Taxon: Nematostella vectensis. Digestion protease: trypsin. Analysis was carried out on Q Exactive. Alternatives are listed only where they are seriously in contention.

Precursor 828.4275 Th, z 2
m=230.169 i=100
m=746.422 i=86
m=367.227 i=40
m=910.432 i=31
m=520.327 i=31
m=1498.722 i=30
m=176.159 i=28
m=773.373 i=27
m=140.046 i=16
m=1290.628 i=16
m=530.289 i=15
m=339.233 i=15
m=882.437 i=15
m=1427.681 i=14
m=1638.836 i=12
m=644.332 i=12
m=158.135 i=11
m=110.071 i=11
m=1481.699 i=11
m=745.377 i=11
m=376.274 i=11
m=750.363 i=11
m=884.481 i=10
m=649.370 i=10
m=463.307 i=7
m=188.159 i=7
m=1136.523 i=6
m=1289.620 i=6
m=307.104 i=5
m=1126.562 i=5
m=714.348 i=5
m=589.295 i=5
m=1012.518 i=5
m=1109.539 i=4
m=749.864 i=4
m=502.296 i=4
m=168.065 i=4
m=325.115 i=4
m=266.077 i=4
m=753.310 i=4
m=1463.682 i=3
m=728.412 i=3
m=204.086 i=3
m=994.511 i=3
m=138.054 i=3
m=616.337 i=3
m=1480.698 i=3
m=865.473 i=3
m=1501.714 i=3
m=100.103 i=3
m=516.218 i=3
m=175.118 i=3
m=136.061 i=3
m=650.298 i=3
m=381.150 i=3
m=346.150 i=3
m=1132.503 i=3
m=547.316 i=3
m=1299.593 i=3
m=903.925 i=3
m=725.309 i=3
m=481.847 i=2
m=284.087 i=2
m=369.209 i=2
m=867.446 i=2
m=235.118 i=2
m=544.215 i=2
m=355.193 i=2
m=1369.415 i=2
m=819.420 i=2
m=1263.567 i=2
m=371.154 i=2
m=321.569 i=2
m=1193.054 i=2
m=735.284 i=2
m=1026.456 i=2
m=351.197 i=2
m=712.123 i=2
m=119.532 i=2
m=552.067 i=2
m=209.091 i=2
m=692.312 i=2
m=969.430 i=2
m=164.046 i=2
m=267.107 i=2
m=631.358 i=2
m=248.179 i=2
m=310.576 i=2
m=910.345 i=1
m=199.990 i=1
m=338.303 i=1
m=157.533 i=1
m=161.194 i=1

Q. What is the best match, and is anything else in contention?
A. (tmt)-HYNEHPEGSK(tmt) (0.99)

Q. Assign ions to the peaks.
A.
mz,ion
376.274,y1
463.307,y2
520.327,y3
649.370,y4
746.422,y5
1012.518,y7
1126.562,y8
1289.620,y9
367.227,b1
530.289,b2
644.332,b3
773.373,b4
910.432,b5
1136.523,b7
631.358,y4-H2O
728.412,y5-H2O
865.473,y6-H2O
994.511,y7-H2O
1109.539,y8-NH3
339.233,a1
502.296,a2
616.337,a3
745.377,a4
882.437,a5
819.420,precursor-H2O++
235.118,HP internal
267.107,EH internal
371.154,PEGS internal
381.150,NEH internal
544.215,YNEH internal
110.071,H immonium
230.169,intact tag

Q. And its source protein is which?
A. mRNA (guanine-N(7))-methyltransferase (NEMVEDRAFT_v1g12461, A7S6Z4), residues 6 to 15.